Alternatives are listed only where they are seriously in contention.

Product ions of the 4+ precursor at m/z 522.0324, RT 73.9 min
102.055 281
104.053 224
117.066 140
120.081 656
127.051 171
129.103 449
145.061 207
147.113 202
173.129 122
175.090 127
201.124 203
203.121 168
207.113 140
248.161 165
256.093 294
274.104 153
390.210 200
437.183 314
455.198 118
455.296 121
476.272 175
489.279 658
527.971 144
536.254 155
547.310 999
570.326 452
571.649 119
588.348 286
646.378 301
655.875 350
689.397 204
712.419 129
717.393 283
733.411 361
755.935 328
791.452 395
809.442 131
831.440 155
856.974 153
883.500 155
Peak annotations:
147.113,y1
883.500,y9
655.875,y13^2+
712.419,y14^2+
755.935,y15^2+
791.452,y16^2+
527.971,y16^3+
856.974,y17^2+
571.649,y17^3+
145.061,b2
274.104,b3
129.103,y1-18
127.051,b2-18
256.093,b3-18
117.066,a2
102.055,imm E
104.053,imm M
First choice: GSEVMASIGEKLGSAAHTLVK 0.90
Formula: C89H153N25O30S
Calculated monoisotopic mass: 2084.0936 Da
Mass error: +3.3 ppm
Bond coverage: 9 of 20
Order not fixed by the main ion series: G1-S2, G9-L12, G13-V20
Likely co-fragmented peptide: KNVLDFNSVADLTK (3+, m/z 521.95): y2 248.161, b4 455.296, y4 476.272, y5 547.310, b5 570.326, y6 646.378, b6 717.393, y7 733.411, b7 831.440

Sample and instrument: The protease here was trypsin. The instrument was Orbitrap Exploris 480, and the fragmentation method was HCD.